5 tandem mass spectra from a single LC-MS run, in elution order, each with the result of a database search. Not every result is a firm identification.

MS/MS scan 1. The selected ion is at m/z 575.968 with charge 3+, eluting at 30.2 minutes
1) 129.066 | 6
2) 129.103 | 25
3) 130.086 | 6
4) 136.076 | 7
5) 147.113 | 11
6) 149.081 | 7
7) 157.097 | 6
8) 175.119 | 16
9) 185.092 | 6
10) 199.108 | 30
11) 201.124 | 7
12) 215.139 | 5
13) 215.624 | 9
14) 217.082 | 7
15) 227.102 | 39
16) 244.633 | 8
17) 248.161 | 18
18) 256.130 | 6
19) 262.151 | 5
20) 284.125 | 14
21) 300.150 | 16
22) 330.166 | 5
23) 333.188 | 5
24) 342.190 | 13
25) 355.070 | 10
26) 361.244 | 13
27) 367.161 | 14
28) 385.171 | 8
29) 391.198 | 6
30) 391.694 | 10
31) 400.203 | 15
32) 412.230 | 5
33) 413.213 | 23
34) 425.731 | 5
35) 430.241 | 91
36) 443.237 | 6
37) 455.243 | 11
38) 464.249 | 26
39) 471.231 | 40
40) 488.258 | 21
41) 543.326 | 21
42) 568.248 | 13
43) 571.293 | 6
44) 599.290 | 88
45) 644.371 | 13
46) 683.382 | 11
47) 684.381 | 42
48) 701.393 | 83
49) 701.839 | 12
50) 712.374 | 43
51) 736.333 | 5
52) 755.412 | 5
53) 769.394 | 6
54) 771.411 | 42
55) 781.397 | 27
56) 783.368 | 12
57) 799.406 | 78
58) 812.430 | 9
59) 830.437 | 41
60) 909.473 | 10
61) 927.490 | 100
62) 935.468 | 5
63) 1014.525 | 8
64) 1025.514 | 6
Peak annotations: 175.119 is y1; 262.151 is y2; 333.188 is y3; 430.241 is y4; 215.624 is y4++; 543.326 is y5; 644.371 is y6; 701.393 is y7; 830.437 is y8; 927.490 is y9; 464.249 is y9++; 1014.525 is y10; 342.190 is b2; 471.231 is b3; 599.290 is b4; 300.150 is b4++; 712.374 is b5; 799.406 is b6; 400.203 is b6++; 412.230 is y4-H2O; 413.213 is y4-NH3; 683.382 is y7-H2O; 812.430 is y8-H2O; 909.473 is y9-H2O; 455.243 is y9-H2O++; 781.397 is b6-H2O; 391.198 is b6-H2O++; 391.694 is b6-NH3++; 443.237 is a3; 571.293 is a4; 684.381 is a5; 771.411 is a6; 157.097 is internal-SP-CO; 185.092 is internal-SP; 199.108 is internal-PE-CO; 201.124 is internal-LS; 215.139 is internal-TL; 227.102 is internal-PE; 256.130 is internal-PAS; 284.125 is internal-PEG; 385.171 is internal-PEGT
Candidates, best first: {"(cam)-RQEQLSPEGTLPASR": "likely"}

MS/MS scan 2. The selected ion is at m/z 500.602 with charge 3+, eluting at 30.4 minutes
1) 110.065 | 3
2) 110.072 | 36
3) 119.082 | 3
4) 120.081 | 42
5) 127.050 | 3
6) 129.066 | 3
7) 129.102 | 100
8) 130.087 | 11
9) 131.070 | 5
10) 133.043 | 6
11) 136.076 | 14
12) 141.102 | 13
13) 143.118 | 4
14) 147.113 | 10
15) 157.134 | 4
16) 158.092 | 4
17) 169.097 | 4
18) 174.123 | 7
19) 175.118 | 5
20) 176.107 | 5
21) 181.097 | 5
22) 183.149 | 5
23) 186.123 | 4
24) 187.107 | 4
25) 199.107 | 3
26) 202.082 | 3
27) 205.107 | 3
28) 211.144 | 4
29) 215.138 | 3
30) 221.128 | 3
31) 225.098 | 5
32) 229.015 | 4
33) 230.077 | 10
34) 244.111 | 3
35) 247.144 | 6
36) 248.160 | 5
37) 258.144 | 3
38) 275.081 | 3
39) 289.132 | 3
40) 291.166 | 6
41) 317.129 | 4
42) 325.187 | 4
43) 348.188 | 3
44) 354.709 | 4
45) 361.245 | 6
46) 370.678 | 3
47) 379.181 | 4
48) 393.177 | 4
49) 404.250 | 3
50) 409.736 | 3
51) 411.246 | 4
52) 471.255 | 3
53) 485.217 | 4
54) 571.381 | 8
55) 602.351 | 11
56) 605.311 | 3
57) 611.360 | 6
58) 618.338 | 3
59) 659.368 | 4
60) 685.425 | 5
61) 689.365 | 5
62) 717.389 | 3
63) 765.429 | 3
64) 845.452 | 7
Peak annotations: 147.113 is y1; 291.166 is y3; 404.250 is y4; 602.351 is y6; 393.177 is b6++; 605.311 is b10++; 129.102 is y1-H2O; 130.087 is y1-NH3; 258.144 is internal-LGS; 110.072 is imm H; 136.076 is imm Y
Candidates, best first: {"K(cam)YPDSHLPTLGSK": "long shot", "KYPDSH(cam)LPTLGSK": "long shot", "(cam)-KYPDSHLPTLGSK": "long shot"}

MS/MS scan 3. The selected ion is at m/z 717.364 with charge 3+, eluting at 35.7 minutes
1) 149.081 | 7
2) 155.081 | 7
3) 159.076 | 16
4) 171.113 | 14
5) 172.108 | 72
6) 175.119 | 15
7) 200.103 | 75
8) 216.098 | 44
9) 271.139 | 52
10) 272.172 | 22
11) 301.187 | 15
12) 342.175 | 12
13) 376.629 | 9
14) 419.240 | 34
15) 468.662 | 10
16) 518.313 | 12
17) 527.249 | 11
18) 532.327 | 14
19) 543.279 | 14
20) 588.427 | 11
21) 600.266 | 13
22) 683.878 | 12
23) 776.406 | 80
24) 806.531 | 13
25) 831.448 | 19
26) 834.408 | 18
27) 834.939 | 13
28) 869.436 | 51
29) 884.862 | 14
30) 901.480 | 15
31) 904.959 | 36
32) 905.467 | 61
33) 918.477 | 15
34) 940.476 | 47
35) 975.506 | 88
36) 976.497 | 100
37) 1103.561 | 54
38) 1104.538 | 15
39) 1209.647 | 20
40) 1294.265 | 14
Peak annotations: 175.119 is y1; 901.480 is y8; 1209.647 is y12; 776.406 is y15++; 869.436 is y17++; 904.959 is y18++; 940.476 is y19++; 200.103 is b2; 271.139 is b3; 342.175 is b4; 172.108 is a2; 155.081 is internal-PG; 905.467 is y18++ isotope
Candidates, best first: {"(cam)-AAAAAADGERPGPGPLLVGC(cam)SR": "long shot"}

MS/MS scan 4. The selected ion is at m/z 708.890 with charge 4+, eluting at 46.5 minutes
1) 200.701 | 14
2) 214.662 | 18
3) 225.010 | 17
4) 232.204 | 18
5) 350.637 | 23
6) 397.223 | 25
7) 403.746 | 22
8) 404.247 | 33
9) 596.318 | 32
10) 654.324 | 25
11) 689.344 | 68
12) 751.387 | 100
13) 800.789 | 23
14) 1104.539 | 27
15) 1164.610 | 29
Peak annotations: 654.324 is y5; 751.387 is y6; 596.318 is b6
Candidates, best first: {"KPANNAPVAPITRPLQPVTDPFAFNR as its M+1 isotope": "toss-up"}

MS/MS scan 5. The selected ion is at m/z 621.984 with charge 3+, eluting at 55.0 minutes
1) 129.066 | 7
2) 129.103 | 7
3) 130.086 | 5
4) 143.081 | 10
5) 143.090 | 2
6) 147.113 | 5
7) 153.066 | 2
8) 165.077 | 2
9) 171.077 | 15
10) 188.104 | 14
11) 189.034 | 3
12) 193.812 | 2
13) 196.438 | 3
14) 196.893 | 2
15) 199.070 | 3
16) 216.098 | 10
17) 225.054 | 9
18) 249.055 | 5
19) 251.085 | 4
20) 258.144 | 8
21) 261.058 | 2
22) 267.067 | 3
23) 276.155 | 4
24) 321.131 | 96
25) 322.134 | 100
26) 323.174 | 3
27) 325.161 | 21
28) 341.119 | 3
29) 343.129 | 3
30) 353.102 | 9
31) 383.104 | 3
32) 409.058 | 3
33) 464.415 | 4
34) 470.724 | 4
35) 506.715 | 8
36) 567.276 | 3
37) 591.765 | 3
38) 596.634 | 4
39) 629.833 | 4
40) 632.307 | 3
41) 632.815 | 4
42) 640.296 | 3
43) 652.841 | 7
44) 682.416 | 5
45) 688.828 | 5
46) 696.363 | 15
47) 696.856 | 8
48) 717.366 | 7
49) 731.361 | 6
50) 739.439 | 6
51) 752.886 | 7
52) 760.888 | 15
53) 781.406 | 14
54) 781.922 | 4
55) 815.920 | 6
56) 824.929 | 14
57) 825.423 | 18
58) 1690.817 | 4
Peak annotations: 147.113 is y1; 276.155 is y2; 682.416 is y6; 739.439 is y7; 652.841 is y12++; 696.363 is y13++; 781.406 is y15++; 824.929 is y16++; 216.098 is b2; 129.103 is y1-H2O; 130.086 is y1-NH3; 258.144 is y2-H2O; 815.920 is y16-H2O++; 199.070 is b2-NH3; 343.129 is b4-NH3; 188.104 is a2; 825.423 is y16++ isotope
Candidates, best first: {"NTSGLSSLVDLGPPLVEK with a calcium ion in place of two protons (+37.947 Da); the site is not settled": "very likely"}

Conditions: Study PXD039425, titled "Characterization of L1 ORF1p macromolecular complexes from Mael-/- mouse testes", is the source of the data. The material is from Mus musculus. The study characterises proteins bound to LINE-1 ORF1p in testes of piRNA-deficient Maelstrom null mice, where ORF1p forms cytoplasmic aggregates in spermatocytes. Anti-ORF1p co-immunoprecipitations were compared with beads-only and IgG isotype controls in two independent experiments. The design also includes higher-stringency washes (300 mM KCl) and RNase treatment of extracts before immunoprecipitation. Conditions of this sample: strain: C57BL/6; material: testis extract; genotype: Mael knockout; time: 3 months of age; treatment: anti-ORF1p immunoprecipitation; extract: 300 mM KCl wash; rnase treatment: none. The protease used was trypsin. MS2 spectra: HCD, acquired on Q Exactive.